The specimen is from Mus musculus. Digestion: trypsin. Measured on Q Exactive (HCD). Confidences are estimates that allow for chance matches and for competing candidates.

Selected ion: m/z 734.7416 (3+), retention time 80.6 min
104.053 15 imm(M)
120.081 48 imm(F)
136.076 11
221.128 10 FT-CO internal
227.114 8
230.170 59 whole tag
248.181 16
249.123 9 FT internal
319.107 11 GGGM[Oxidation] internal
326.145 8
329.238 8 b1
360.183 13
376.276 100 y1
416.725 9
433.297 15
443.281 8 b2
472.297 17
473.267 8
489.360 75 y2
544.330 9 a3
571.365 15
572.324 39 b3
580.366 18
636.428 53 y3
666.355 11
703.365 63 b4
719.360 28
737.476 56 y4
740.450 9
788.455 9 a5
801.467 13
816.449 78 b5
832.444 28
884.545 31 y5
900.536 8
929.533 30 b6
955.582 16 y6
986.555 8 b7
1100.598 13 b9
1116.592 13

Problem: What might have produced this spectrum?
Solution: [TMT6plex]-VNEMIIGGGM[Oxidation]AFTFLK[TMT6plex]
Confidence: good
Next best: [TMT6plex]-VNEM[Oxidation]IIGGGMAFTFLK[TMT6plex], speculative
The site of the modification is ambiguous.

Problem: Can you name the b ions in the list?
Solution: b1, b2, b3, b4, b5, b6, b7 and b9.